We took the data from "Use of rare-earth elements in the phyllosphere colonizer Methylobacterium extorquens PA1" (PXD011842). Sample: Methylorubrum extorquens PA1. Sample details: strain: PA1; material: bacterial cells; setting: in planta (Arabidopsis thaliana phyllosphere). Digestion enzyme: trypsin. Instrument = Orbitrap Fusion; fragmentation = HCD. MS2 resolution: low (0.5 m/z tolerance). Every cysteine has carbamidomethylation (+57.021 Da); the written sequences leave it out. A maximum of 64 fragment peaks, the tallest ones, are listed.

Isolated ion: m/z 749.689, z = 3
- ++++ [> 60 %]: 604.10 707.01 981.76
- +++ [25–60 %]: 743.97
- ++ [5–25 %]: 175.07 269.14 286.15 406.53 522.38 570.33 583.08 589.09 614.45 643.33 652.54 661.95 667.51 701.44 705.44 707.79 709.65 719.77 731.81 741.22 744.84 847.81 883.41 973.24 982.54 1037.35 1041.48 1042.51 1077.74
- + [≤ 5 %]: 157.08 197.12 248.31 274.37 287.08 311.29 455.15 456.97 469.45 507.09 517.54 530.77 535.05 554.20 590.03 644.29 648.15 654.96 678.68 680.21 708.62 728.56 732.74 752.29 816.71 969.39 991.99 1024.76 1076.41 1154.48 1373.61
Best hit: ERPVAVCNDISCWSQNRR (prob. 0.99)
Molecular formula: C91H147N33O30S2; Monoisotopic mass: 2246.0433 Da; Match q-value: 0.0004; Protein match: Peptidoglycan-associated lipoprotein (pal, A0AAX3WF52); Protein positions: 142-159; Organism: Methylorubrum extorquens; Stretches of unproven order: P3-V4, V6-D9, S11-C12, W13-R17
Ion assignments: 175.07 -> y1, 604.10 -> y9(2+), 847.81 -> y13(2+), 883.41 -> y14(2+), 981.76 -> y16(2+), 707.01 -> y17(3+), 286.15 -> b2, 1041.48 -> b9, 1154.48 -> b10, 701.44 -> b12(2+), 1037.35 -> b17(2+), 643.33 -> y5-17, 269.14 -> b2-17, 743.97 -> precursor-18(3+), 1042.51 -> b9 13C